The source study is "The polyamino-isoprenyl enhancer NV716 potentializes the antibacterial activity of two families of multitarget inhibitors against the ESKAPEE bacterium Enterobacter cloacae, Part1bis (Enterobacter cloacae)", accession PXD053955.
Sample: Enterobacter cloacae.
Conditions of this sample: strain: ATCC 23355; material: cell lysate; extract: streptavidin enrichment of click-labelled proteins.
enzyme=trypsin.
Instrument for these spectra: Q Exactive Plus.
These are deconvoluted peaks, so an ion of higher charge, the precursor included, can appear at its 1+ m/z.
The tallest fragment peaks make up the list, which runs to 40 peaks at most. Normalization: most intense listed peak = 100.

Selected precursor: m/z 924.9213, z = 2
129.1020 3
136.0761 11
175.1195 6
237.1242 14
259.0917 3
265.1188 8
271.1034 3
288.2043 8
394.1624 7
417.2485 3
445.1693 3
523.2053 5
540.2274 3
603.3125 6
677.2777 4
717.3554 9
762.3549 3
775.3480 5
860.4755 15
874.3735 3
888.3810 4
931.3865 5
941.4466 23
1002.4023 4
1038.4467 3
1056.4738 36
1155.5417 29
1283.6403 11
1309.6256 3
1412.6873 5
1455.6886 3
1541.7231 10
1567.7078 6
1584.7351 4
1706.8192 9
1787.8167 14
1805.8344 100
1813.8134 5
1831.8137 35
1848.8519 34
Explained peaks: no ion series assigned
First choice: unknown